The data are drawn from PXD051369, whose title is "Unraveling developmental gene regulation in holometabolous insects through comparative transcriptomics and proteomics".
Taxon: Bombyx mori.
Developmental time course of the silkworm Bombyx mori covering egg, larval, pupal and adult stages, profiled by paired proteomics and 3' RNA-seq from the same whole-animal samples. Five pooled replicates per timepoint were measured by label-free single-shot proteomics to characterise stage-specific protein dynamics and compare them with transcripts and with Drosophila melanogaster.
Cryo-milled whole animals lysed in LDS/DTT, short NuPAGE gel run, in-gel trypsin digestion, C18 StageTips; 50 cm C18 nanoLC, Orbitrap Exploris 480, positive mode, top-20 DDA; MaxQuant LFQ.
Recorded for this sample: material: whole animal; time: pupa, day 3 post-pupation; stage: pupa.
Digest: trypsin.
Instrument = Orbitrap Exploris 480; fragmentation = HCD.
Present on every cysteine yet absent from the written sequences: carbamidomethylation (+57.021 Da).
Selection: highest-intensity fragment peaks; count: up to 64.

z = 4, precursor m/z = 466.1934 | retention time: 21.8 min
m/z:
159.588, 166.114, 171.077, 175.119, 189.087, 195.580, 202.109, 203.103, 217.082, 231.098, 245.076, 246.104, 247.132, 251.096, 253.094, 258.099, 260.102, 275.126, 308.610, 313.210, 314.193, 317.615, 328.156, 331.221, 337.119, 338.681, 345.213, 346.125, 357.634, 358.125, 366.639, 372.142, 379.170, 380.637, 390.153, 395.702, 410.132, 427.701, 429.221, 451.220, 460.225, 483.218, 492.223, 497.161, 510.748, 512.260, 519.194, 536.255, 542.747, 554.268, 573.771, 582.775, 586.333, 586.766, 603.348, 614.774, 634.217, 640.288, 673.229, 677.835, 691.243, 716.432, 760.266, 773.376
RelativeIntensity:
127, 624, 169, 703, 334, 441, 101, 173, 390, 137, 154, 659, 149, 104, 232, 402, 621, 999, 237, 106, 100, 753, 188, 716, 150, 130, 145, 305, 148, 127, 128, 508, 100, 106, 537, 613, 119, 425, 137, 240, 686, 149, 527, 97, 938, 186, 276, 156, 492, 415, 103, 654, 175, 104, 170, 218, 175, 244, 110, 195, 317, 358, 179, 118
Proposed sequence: HHDEDGSTENFM[Oxidation]DRR
Estimated probability: 99%
Intensity explained: 75%
Backbone bonds with an ion: 10 of 14
Residues the ladder does not order: N10-D13
Matched peaks:
mz,ion
275.13,b2
510.75,y8-CH4SO²⁺
317.62,b5²⁺
331.22,y2
175.12,y1
460.23,y7-CH4SO²⁺
582.78,y10-CH4SO²⁺
166.11,y2²⁺
260.10,b4²⁺
395.70,y6-CH4SO²⁺
390.15,b3
492.22,y7²⁺
372.14,b3-H2O
542.75,y8²⁺
195.58,b3²⁺
427.70,y6²⁺
217.08,int. DE-CO
189.09,int. ST
691.24,b6
346.13,b6²⁺
519.19,b4
308.61,b5-H2O²⁺
253.09,int. HD
614.77,y10²⁺
760.27,b7-H2O
634.22,b5
203.10,int. TE-CO
171.08,int. ST-H2O
245.08,int. DE
337.12,b6-H2O²⁺
247.13,a2
483.22,y7-H2O²⁺
429.22,y3-NH3
231.10,int. TE
673.23,b6-H2O
380.64,b7-H2O²⁺
313.21,y2-H2O
251.10,b4-H2O²⁺
314.19,y2-NH3
497.16,int. HDED